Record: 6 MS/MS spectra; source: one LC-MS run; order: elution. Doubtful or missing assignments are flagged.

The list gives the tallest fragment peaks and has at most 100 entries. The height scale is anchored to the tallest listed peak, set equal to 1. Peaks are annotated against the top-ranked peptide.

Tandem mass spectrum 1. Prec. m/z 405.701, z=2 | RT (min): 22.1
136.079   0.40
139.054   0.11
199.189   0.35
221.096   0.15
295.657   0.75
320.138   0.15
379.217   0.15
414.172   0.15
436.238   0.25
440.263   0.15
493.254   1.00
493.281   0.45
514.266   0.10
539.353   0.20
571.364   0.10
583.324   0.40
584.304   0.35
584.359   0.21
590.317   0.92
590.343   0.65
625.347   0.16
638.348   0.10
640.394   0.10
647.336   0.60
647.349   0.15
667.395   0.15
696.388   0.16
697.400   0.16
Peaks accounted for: {"y3": 379.217, "y4": 436.238, "y5": 493.254, "y6": 590.317, "y6^2": 295.657, "y7": 647.336, "b2": 221.096, "a1": 136.079}
First choice: YGPGGFGR, 95%

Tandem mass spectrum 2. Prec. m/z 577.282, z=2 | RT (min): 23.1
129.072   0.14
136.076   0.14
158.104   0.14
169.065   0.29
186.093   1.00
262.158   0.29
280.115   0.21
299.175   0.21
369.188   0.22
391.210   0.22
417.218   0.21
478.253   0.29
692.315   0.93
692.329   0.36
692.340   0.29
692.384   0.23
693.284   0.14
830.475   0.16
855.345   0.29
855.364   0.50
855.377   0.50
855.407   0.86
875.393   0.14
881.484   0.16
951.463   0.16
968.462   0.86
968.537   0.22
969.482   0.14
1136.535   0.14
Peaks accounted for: {"y2": 262.158, "y6": 692.315, "y7": 855.377, "y8": 968.462, "b2": 186.093, "b3": 299.175, "y8-NH3": 951.463, "b2-NH3": 169.065, "b8-NH3": 875.393, "immonium Y": 136.076}
First choice: GQIYDVSESR, 85%

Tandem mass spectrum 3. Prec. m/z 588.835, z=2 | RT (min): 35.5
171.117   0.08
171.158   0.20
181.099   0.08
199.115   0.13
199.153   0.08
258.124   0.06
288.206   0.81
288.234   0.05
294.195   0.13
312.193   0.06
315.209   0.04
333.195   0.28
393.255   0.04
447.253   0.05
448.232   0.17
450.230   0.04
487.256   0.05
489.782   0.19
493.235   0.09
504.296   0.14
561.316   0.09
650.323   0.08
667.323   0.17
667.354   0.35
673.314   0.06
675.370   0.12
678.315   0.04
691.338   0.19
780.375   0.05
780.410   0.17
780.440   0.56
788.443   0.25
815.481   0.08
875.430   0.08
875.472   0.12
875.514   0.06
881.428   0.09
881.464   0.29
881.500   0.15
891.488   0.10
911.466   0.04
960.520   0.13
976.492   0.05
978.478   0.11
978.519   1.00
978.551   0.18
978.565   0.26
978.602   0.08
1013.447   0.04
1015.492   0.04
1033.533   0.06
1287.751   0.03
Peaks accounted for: {"y2": 288.206, "y4": 504.296, "y5": 667.354, "y6": 780.440, "y7": 881.464, "y8": 978.519, "y8^2": 489.782, "b2": 199.153, "y4-NH3": 487.256, "y5-NH3": 650.323, "y8-H2O": 960.520, "a2": 171.158, "internal PT-CO": 171.117, "internal PT-H2O": 181.099, "internal PT": 199.115, "internal PTI": 312.193, "internal IYTD": 493.235, "internal PTIYTD": 691.338}
First choice: VVPTIYTDIR, 95%

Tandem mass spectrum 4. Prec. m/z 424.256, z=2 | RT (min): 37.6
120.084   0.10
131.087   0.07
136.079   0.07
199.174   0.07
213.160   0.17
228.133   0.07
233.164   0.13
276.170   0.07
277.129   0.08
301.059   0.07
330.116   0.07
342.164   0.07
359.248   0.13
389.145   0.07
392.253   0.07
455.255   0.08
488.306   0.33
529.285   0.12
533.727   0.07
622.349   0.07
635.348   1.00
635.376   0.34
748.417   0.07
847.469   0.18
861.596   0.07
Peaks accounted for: no ion series assigned
First choice: no confident match

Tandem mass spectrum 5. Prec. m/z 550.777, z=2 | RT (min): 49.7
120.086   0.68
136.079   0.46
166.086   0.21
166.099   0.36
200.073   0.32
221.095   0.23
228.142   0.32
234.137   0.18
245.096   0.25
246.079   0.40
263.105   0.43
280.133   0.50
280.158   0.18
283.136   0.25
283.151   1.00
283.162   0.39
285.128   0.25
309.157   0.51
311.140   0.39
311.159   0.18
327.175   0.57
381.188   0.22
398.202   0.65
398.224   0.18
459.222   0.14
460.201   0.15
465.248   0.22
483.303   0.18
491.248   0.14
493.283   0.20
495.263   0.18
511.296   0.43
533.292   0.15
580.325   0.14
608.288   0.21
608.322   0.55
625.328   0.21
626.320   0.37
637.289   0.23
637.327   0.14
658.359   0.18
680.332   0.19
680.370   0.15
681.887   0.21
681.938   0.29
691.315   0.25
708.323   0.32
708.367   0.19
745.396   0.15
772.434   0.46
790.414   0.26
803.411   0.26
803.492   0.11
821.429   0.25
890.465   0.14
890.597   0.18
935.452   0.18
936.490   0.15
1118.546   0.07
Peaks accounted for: no ion series assigned
First choice: no peptide assigned

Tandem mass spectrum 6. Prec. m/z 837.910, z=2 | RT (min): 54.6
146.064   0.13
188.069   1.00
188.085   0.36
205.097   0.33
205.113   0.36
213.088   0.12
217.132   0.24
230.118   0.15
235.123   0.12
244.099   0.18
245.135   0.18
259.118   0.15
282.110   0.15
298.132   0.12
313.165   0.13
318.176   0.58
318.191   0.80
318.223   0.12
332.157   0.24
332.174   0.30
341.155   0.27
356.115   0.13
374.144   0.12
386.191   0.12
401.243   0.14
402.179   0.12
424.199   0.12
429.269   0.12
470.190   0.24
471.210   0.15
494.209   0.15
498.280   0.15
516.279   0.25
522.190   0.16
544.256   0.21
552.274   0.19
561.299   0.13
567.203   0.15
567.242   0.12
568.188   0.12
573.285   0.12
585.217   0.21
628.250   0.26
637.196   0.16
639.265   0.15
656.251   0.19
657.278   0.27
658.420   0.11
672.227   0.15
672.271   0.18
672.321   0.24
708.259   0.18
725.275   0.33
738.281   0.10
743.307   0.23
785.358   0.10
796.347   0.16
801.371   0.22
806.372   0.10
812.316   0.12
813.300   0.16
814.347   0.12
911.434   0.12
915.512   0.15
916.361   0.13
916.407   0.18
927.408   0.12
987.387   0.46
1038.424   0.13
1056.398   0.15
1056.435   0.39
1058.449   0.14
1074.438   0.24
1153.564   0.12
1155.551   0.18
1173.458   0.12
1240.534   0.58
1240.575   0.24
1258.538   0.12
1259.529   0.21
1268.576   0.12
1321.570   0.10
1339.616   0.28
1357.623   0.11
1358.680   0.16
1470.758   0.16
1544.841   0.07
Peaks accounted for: no ion series assigned
First choice: unknown

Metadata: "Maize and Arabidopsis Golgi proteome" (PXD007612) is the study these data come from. Species in the dataset: Arabidopsis thaliana and Zea mays. Digestion of the proteins employed trypsin. Mass spectrometer: TripleTOF 5600.